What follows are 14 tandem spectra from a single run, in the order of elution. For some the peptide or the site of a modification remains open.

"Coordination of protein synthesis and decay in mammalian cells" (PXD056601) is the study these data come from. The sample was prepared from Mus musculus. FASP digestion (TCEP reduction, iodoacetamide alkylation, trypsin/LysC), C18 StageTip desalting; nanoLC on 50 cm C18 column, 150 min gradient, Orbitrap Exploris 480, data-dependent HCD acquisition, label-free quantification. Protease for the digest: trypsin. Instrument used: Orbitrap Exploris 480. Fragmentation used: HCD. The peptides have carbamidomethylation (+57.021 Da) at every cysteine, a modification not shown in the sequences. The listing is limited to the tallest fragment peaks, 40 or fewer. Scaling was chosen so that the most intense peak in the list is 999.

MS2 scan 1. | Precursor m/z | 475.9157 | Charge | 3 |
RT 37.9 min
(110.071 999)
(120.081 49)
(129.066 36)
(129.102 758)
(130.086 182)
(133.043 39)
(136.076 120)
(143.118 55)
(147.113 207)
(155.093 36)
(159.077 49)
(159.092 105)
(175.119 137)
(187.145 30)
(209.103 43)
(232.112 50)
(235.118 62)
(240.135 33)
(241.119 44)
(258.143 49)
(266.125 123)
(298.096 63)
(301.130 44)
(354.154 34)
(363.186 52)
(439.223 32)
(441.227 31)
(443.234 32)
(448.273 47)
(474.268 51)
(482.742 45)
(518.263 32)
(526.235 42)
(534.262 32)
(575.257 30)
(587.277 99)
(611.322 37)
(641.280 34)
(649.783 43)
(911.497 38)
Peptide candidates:
- TGKPHTDASSSPLK	0.60
Assigned peaks:
| m/z | ion |
|---|---|
| 110.071 | immonium H |
| 129.102 | y1-H2O |
| 130.086 | y1-NH3 |
| 147.113 | y1 |
| 159.077 | b2 |
| 526.235 | b11-H2O 2+ |
| 575.257 | b12-NH3 2+ |

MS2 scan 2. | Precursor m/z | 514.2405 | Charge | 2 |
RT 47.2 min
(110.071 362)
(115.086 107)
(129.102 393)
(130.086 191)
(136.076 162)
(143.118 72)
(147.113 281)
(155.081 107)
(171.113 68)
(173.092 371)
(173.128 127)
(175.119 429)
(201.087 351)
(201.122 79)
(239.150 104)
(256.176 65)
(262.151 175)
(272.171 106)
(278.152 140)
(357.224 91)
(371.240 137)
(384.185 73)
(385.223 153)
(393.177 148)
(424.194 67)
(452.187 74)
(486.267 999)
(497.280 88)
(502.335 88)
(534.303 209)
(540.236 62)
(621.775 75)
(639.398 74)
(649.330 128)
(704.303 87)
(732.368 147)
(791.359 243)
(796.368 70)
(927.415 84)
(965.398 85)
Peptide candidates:
- GLYTDAEMK	0.90
Chemical formula: C44H70N10O16S | Precursor error: -2.7 ppm | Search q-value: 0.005
Assigned peaks:
| m/z | ion |
|---|---|
| 129.102 | y1-H2O |
| 130.086 | y1-NH3 |
| 136.076 | immonium Y |
| 143.118 | a2 |
| 147.113 | y1 |
| 171.113 | b2 |
| 278.152 | y2 |

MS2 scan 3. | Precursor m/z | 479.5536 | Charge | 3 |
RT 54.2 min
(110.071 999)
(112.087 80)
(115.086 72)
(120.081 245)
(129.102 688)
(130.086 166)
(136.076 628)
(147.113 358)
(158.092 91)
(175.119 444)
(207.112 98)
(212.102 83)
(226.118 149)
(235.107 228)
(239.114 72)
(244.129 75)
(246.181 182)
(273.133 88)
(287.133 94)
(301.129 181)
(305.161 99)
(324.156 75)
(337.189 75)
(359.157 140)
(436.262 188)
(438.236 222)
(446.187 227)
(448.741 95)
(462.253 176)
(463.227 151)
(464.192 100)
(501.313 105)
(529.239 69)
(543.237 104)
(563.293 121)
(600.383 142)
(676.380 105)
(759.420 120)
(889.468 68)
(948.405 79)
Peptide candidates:
- DKDSPNQYHYVA	0.90
Chemical formula: C63H89N17O22 | Precursor error: +1.5 ppm | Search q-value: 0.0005
Assigned peaks:
| m/z | ion |
|---|---|
| 110.071 | immonium H |
| 136.076 | immonium Y |
| 226.118 | b2-H2O |
| 244.129 | b2 |
| 359.157 | b3 |
| 446.187 | b4 |
| 464.192 | internal YHY |
| 543.237 | b5 |
| 948.405 | b8 |

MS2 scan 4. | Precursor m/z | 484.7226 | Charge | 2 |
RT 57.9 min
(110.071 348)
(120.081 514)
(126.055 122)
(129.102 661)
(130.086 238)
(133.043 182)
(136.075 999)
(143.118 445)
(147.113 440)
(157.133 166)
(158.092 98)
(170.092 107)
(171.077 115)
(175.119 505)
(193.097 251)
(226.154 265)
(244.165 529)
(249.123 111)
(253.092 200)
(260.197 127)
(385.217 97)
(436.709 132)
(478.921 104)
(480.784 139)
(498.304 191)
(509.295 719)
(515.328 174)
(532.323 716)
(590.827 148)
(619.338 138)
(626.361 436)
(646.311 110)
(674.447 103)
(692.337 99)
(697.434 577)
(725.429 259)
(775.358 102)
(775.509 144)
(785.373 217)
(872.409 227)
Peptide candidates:
- CGCVTMLK	0.90
Chemical formula: C38H69N11O12S3 | Precursor error: +1.8 ppm | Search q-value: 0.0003
Assigned peaks:
| m/z | ion |
|---|---|
| 129.102 | y1-H2O |
| 130.086 | y1-NH3 |
| 133.043 | a1 |
| 147.113 | y1 |
| 260.197 | y2 |

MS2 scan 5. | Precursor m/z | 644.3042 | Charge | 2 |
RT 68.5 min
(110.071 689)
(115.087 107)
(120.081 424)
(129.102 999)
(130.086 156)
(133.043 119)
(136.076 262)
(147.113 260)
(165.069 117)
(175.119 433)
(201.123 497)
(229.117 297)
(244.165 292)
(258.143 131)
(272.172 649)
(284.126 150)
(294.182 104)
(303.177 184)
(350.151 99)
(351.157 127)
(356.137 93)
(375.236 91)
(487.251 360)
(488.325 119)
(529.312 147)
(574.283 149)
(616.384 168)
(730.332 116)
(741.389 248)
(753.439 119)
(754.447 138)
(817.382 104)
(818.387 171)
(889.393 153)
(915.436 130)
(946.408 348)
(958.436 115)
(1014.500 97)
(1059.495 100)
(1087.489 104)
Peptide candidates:
- DLLGGEESPGEGK	0.99
Chemical formula: C53H86N14O23 | Precursor error: -4.0 ppm | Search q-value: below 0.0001
Assigned peaks:
| m/z | ion |
|---|---|
| 129.102 | y1-H2O |
| 130.086 | y1-NH3 |
| 147.113 | y1 |
| 201.123 | a2 |
| 229.117 | b2 |
| 284.126 | internal PGE |
| 487.251 | y5 |
| 574.283 | y6 |
| 889.393 | y9 |
| 946.408 | y10 |
| 1059.495 | y11 |

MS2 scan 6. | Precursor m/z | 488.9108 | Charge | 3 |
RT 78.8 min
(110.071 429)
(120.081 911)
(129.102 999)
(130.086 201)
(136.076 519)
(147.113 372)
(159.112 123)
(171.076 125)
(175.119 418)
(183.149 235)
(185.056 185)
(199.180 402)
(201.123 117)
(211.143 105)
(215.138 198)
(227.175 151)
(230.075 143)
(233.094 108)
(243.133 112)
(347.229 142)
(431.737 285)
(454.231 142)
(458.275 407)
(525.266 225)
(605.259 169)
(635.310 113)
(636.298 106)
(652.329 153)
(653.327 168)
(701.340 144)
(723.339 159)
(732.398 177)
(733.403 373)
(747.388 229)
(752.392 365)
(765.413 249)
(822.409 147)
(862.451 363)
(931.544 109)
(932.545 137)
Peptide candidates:
- DMKETLGDDITVK	0.90
Chemical formula: C61H105N15O24S | Precursor error: -4.9 ppm | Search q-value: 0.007
Assigned peaks:
| m/z | ion |
|---|---|
| 129.102 | y1-H2O |
| 130.086 | y1-NH3 |
| 147.113 | y1 |
| 347.229 | y3 |
| 605.259 | b5 |
| 747.388 | y7 |

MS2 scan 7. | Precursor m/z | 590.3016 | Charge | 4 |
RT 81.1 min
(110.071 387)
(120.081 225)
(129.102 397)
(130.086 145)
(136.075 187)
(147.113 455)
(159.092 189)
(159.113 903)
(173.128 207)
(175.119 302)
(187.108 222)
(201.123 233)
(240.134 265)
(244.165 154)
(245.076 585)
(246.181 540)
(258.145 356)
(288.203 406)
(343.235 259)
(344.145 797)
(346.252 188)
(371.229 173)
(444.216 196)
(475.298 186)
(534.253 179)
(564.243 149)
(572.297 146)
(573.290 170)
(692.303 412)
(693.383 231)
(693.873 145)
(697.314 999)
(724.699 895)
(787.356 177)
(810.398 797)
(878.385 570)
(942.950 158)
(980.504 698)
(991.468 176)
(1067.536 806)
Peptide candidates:
- SVASREEVDVQREDLVEEIR	0.90
Chemical formula: C97H164N30O38 | Precursor error: -2.1 ppm | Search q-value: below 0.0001
Assigned peaks:
| m/z | ion |
|---|---|
| 159.113 | a2 |
| 175.119 | y1 |
| 187.108 | b2 |
| 240.134 | b3-H2O |
| 258.145 | b3 |
| 288.203 | y2 |
| 344.145 | internal EVD |
| 444.216 | internal ASRE |
| 534.253 | b14 3+ |
| 724.699 | y18 3+ |
Likely interfering peptide: ISGLIYEETR [z=2] - b2 201.123, b4 371.229, y5 697.314, y6 810.398, y8 980.504, y9 1067.536

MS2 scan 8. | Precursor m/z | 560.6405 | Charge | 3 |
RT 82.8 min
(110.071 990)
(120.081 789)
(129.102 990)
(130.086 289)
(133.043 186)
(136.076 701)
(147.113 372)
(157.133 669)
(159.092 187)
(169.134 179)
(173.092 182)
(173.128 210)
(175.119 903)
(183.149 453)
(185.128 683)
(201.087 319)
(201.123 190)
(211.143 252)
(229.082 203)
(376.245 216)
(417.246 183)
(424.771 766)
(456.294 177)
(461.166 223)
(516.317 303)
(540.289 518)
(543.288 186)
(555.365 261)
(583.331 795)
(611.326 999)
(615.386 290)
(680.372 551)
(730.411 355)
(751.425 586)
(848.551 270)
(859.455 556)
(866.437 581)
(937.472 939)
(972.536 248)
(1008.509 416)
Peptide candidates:
- FKTYAPLAFRYFR	0.75
Assigned peaks:
| m/z | ion |
|---|---|
| 120.081 | immonium F |
| 136.076 | immonium Y |
| 175.119 | y1 |
| 540.289 | b4 |
| 611.326 | b5 |
| 859.455 | y6 |
| 972.536 | y7 |
Likely interfering peptide: LAADAGTFLSR [z=2] - b2 185.128, y6 680.372, y8 866.437, y9 937.472, y10 1008.509

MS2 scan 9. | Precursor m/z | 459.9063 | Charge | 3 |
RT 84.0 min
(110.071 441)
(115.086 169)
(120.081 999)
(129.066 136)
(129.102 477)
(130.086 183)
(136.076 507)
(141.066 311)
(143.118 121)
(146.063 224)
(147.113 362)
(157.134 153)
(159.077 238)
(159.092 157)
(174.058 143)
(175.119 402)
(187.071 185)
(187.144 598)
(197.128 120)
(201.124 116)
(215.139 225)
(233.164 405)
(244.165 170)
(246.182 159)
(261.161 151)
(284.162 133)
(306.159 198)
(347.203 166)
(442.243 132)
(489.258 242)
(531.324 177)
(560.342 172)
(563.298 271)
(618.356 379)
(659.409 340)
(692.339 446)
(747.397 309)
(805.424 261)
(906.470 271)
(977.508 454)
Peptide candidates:
- ADTIATIEKEMR	0.99
Chemical formula: C57H100N16O21S | Precursor error: +0.1 ppm | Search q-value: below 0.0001
Assigned peaks:
| m/z | ion |
|---|---|
| 159.077 | a2 |
| 175.119 | y1 |
| 187.071 | b2 |
| 306.159 | y2 |
| 489.258 | y8 2+ |
| 563.298 | y4 |
| 692.339 | y5 |
| 805.424 | y6 |
| 906.470 | y7 |
| 977.508 | y8 |

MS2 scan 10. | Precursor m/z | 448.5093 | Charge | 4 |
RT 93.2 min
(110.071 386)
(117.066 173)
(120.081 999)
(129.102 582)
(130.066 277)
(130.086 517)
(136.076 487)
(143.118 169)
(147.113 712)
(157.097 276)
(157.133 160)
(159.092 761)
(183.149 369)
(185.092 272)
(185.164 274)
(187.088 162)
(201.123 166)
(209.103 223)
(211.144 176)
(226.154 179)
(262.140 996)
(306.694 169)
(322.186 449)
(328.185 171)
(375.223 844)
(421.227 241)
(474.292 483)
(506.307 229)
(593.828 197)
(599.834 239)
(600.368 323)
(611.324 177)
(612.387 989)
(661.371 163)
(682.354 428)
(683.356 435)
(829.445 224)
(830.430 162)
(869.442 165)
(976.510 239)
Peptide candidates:
- VLAHLAPLFDNPKLDK	0.90
Chemical formula: C84H135N21O22 | Precursor error: -0.5 ppm | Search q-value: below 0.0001
Assigned peaks:
| m/z | ion |
|---|---|
| 110.071 | immonium H |
| 120.081 | immonium F |
| 129.102 | y1-H2O |
| 130.086 | y1-NH3 |
| 147.113 | y1 |
| 185.164 | a2 |
| 262.140 | y2 |
| 322.186 | internal LAH |
| 375.223 | y3 |
| 593.828 | y10 2+ |
| 600.368 | y5 |
| 829.445 | y7 |
| 976.510 | y8 |

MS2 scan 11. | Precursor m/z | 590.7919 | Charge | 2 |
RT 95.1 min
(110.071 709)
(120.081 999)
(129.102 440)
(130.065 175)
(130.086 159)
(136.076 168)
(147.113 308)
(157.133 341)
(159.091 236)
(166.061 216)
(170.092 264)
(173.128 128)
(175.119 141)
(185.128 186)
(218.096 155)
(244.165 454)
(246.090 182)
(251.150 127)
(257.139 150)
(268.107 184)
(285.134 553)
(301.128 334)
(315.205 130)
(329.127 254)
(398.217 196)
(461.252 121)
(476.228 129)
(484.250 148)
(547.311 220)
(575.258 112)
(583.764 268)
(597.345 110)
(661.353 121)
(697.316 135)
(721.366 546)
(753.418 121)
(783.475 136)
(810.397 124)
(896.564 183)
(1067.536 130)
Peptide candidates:
- NMTIPYGWAK	0.90
Chemical formula: C55H81N13O14S | Precursor error: -4.6 ppm | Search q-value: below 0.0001
Assigned peaks:
| m/z | ion |
|---|---|
| 129.102 | y1-H2O |
| 130.086 | y1-NH3 |
| 136.076 | immonium Y |
| 147.113 | y1 |
| 159.091 | immonium W |
| 218.096 | a2 |
| 246.090 | b2 |
| 329.127 | b3-H2O |
| 461.252 | y4 |
| 575.258 | internal PYGWA |
| 721.366 | y6 |

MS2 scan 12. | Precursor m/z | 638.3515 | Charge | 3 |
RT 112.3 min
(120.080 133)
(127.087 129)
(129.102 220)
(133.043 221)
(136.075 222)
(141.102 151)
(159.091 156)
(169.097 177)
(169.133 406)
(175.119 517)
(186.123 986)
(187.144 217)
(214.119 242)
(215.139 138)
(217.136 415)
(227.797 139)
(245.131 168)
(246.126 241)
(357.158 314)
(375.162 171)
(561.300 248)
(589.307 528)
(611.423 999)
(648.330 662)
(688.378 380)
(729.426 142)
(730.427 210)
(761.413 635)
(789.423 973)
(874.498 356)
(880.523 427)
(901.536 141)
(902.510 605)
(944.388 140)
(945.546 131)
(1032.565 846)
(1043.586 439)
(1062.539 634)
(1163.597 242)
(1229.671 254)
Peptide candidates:
- NVLDNKWYGPDPILIR	0.90
Chemical formula: C89H137N23O24 | Precursor error: +6.3 ppm | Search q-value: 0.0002
Assigned peaks:
| m/z | ion |
|---|---|
| 136.075 | immonium Y |
| 159.091 | immonium W |
| 175.119 | y1 |
| 186.123 | a2 |
| 214.119 | b2 |
| 611.423 | y5 |
| 880.523 | y8 |
| 1043.586 | y9 |
| 1229.671 | y10 |

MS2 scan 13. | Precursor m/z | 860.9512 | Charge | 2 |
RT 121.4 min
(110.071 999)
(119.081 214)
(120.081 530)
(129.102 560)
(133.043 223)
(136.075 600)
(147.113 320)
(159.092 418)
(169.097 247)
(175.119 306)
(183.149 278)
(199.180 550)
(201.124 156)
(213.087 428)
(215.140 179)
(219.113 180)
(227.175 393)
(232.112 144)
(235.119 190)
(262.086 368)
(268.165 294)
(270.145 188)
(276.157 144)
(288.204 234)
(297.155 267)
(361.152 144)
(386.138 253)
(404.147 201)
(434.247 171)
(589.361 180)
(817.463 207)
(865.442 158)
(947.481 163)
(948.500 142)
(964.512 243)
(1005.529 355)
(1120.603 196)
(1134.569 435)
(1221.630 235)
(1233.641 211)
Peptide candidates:
- LLTCVEGMDLSLLEK	0.90
Chemical formula: C74H129N17O25S2 | Precursor error: +5.3 ppm | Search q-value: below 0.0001
Assigned peaks:
| m/z | ion |
|---|---|
| 129.102 | y1-H2O |
| 133.043 | immonium C(cam) |
| 147.113 | y1 |
| 199.180 | a2 |
| 227.175 | b2 |
| 276.157 | y2 |
| 361.152 | internal TCV |
| 589.361 | y5 |
| 817.463 | y7 |
| 948.500 | y8 |
| 1005.529 | y9 |
| 1134.569 | y10 |
| 1233.641 | y11 |

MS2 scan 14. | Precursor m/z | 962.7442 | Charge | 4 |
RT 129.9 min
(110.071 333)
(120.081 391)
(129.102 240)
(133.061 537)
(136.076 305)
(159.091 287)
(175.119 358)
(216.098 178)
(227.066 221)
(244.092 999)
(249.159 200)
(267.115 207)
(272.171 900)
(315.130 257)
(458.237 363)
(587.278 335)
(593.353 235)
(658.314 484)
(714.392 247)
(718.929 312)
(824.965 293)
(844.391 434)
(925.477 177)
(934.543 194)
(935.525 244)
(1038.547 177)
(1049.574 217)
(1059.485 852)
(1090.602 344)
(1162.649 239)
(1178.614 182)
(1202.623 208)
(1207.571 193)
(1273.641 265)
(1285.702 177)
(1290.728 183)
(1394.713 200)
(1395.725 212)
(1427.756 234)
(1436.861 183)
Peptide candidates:
- DQASSLCPWPHYLLPDTNVLLHQIDVLEHPAIR	0.90
Chemical formula: C174H267N47O50S | Precursor error: -1.0 ppm | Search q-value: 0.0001
Assigned peaks:
| m/z | ion |
|---|---|
| 110.071 | immonium H |
| 136.076 | immonium Y |
| 159.091 | immonium W |
| 175.119 | y1 |
| 216.098 | a2 |
| 227.066 | b2-NH3 |
| 244.092 | b2 |
| 315.130 | b3 |
| 593.353 | y5 |
| 714.392 | y12 2+ |
| 934.543 | y8 |
| 1049.574 | y9 |
| 1090.602 | y19 2+ |
| 1162.649 | y10 |
| 1178.614 | y30 3+ |
| 1290.728 | y11 |
| 1427.756 | y12 |
Likely interfering peptide: MYENFVEEVDAVDNGISQWAEGEPR [z=3] - y2 272.171, y4 458.237, y5 587.278, y6 658.314, y7 844.391, y9 1059.485